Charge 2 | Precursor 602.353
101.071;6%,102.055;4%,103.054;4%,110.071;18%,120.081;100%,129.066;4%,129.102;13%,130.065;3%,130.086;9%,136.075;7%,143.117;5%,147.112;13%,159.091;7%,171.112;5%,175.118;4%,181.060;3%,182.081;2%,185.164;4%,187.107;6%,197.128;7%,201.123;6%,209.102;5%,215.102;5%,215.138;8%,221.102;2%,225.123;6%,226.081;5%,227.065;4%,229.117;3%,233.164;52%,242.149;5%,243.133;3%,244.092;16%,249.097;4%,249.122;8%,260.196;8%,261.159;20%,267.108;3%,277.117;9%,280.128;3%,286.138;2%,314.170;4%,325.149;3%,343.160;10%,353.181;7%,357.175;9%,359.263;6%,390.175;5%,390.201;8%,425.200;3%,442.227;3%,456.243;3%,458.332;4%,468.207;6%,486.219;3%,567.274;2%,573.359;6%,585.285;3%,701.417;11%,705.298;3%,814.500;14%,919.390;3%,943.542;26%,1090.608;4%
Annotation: 147.112 y1 +K, 260.196 y2 +L, 359.263 y3 +V, 458.332 y4 +V, 573.359 y5 +D, 701.417 y6 +Q, 814.500 y7 +I, 943.542 y8 +E, 1090.608 y9 +F, 261.159 b2 +LF, 390.201 b3 +E, 129.102 y1-H2O, 130.086 y1-NH3, 233.164 a2, 187.107 int. DV-CO, 215.102 int. DV, 215.138 int. EI-CO, 225.123 int. EI-H2O, 242.149 int. IQ, 243.133 int. EI, 244.092 int. QD, 249.122 int. FE-CO, 277.117 int. FE, 314.170 int. DVV, 343.160 int. QDV, 357.175 int. IQD, 442.227 int. QDVV, 456.243 int. IQDV, 486.219 int. EIQD, 101.071 imm Q, 102.055 imm E, 120.081 imm F
Interpretation: LFEIQDVVLK - 0.99
Elemental formula: C57H94N12O16
Explained intensity: 74%
Backbone bonds with an ion: 9 of 9

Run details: Sample species: Brugia malayi. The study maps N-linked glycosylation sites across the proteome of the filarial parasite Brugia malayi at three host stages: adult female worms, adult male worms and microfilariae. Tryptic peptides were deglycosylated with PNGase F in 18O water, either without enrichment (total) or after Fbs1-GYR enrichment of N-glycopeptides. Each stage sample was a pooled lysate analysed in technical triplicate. Conditions of this sample: material: microfilariae; time: microfilariae; treatment: PNGase F deglycosylation in 18O water; extract: total tryptic peptides (no enrichment). The peptides result from digestion with trypsin. Instrument: Q Exactive; fragmentation: HCD.